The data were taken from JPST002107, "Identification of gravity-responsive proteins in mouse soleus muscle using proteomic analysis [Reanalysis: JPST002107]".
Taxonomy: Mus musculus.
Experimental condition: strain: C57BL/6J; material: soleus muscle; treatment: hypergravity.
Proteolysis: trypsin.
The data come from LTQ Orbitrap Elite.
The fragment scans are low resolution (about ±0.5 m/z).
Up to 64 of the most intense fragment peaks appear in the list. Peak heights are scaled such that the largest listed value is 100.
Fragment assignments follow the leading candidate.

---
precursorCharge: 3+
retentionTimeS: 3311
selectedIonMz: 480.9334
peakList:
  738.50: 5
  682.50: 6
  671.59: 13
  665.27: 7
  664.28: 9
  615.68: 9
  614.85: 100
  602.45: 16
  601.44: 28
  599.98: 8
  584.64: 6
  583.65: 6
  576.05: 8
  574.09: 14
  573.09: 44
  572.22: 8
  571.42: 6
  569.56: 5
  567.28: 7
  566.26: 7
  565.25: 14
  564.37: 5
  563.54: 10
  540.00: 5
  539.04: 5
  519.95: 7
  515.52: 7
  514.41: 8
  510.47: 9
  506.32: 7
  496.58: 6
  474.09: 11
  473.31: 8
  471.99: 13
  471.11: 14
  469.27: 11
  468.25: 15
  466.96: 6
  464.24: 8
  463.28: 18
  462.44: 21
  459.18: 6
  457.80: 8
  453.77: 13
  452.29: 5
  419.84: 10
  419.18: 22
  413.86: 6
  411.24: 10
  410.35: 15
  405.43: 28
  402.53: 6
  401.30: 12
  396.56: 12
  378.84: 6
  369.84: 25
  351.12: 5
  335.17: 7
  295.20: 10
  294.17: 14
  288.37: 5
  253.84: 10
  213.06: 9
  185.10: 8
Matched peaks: y6 = 664.28; y8²⁺ = 419.18; y10²⁺ = 565.25; y11²⁺ = 614.85; y12²⁺ = 671.59; b2 = 213.06; b8-H2O²⁺ = 453.77; a2 = 185.10
Proposed peptide: VLVVH(+57.02)DGFEGLAK
Est. probability: 0.30
Could also be: VLVVHDGFE(+57.02)GLAK, probability 0.30; VLVVHD(+57.02)GFEGLAK, probability 0.20; VLVVHDGFEGLAK(+57.02), probability 0.05
Protein match: ATP-dependent 6-phosphofructokinase, muscle type (Pfkm, P47857)
Position in protein: 433-445
Neutral mass: 1439.778 Da